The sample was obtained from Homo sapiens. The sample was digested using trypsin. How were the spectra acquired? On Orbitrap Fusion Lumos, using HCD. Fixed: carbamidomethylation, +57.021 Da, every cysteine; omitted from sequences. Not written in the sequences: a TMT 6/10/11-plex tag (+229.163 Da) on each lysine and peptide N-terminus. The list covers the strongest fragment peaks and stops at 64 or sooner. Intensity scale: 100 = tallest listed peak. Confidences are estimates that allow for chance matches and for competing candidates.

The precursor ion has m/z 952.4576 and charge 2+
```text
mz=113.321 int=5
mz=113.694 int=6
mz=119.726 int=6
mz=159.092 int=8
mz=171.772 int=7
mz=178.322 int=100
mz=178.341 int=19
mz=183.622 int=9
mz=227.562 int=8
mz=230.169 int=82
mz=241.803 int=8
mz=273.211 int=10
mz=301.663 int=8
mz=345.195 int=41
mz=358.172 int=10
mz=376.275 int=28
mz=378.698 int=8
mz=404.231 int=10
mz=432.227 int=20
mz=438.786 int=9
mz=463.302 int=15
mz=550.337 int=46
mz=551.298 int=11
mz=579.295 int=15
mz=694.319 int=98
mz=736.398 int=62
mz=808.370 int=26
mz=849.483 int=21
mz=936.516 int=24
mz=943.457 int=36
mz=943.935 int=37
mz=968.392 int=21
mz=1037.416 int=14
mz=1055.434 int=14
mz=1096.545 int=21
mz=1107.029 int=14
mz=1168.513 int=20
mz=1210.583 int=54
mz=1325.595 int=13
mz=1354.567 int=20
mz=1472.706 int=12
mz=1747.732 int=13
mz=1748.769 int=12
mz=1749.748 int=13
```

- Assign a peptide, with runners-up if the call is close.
  DSFDNCSLGESSK
Posterior probability: 99%
Next best: none

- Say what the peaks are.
  376.275 y1, 463.302 y2, 550.337 y3, 736.398 y5, 849.483 y6, 936.516 y7, 1096.545 y8, 1210.583 y9, 1325.595 y10, 345.195 b1, 432.227 b2, 579.295 b3, 694.319 b4, 808.370 b5, 968.392 b6, 1055.434 b7, 1168.513 b8, 1354.567 b10, 1037.416 b7-H2O, 404.231 a2, 551.298 a3, 943.457 p-H2O^2+, 943.935 p-NH3^2+, 230.169 cleaved tag

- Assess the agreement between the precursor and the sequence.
  The calculated m/z is 952.4590, so the error is -1.5 ppm.